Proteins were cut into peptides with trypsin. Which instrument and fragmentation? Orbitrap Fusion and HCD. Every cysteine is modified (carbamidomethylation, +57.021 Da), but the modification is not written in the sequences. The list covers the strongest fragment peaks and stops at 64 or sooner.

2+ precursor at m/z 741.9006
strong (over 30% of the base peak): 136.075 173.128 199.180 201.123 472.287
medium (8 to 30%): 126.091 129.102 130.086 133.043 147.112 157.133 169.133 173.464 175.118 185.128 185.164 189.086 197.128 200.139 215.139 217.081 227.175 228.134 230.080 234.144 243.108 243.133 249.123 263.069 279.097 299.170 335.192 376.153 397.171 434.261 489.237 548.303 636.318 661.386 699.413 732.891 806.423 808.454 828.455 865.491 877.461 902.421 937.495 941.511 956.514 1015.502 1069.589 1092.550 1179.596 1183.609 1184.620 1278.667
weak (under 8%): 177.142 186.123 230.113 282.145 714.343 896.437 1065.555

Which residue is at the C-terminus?
R, that is, arginine.

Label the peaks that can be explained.
472.29: y4 | 175.12: y1 | 956.51: y8 | 1184.62: y10 | 397.17: b4-NH3 | 828.46: y7 | 732.89: prec-H2O(2+) | 299.17: b3 | 1069.59: y9 | 699.41: y6 | 282.15: b3-NH3

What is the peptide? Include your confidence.
QGIDIQENIPLSR
Assignment confidence: very strong, 99%

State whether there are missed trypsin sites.
No missed sites.

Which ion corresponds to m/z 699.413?
The m/z 699.413 peak is y6, meaning the last 6 residues (NIPLSR), charge 1+.

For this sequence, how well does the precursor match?
The calculated m/z is 741.8992, so the error is +1.9 ppm.